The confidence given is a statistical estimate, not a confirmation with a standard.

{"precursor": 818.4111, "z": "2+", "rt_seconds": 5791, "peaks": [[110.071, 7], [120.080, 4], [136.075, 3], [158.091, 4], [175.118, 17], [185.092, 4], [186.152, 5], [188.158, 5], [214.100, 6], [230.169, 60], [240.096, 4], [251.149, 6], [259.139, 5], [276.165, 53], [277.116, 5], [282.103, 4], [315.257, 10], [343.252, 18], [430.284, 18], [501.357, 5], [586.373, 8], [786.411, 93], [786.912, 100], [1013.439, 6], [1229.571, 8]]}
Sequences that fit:
  (tmt)-ISVGAEGPSM(ox)ADTR [0.90]
Theoretical neutral mass: 1634.8137 Da; Share of listed intensity explained: 87%; Bond coverage: 5 of 13; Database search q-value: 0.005; Species: Rattus norvegicus
Peaks accounted for:
158.091  y1-NH3+
175.118  y1+
230.169  tag ion
259.139  y2-NH3+
276.165  y2+
315.257  a1+
343.252  b1+
430.284  b2+
501.357  a3+
586.373  b4+
786.411  prec-CH4SO++
786.912  prec-CH4SO++ iso1
1229.571  y13-CH4SO+

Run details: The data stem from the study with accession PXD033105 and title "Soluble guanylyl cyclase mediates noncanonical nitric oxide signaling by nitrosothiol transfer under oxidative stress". Species listed for the study: Mus musculus and Rattus norvegicus. Peptides were produced with trypsin as the protease. The instrument was Q Exactive HF.